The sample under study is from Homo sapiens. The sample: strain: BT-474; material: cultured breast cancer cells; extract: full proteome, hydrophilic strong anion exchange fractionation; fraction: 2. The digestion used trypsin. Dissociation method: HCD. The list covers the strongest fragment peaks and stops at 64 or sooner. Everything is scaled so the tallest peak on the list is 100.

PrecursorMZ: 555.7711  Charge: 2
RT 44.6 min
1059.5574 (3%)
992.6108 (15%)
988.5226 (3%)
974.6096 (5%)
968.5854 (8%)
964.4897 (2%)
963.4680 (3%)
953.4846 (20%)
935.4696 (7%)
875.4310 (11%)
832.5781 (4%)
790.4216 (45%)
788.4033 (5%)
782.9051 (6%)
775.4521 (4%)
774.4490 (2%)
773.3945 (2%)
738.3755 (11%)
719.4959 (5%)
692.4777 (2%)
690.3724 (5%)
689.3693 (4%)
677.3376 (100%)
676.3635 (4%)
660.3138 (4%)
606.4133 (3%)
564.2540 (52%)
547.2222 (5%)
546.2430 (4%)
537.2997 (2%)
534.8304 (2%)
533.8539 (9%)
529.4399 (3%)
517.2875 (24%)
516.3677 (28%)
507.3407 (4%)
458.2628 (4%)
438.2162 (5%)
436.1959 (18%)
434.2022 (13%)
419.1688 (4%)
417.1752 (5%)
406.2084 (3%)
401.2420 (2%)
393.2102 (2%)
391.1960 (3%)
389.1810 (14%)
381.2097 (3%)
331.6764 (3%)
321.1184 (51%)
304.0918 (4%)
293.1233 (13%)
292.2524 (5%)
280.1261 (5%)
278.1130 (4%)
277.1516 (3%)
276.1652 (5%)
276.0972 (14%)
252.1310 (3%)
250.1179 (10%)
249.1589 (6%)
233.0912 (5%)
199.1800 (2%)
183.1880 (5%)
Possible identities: {"(carb)-NYLLQC(cam)TR": "99%"}
Modifications: carbamylation on the N-terminus and carbamidomethylation on C6
Monoisotopic mass: 1109.5288 Da
Precursor error: -1.0 ppm
Matched intensity: 58%
From protein: Vacuolar protein sorting-associated protein 35 (VPS35, Q96QK1)
Residues: 151-158
Species: Homo sapiens
Neutral mass: 1109.528 Da
Assigned peaks: 249.1589 = internal-YL-CO; 276.1652 = y2+; 277.1516 = internal-YL; 293.1233 = a2+; 304.0918 = b2-NH3+; 321.1184 = b2+; 406.2084 = a3+; 417.1752 = b3-NH3+; 419.1688 = y3-NH3+; 434.2022 = b3+; 436.1959 = y3+; 546.2430 = y4-H2O+; 547.2222 = y4-NH3+; 564.2540 = y4+; 660.3138 = y5-NH3+; 677.3376 = y5+; 773.3945 = y6-NH3+; 790.4216 = y6+; 935.4696 = y7-H2O+; 953.4846 = y7+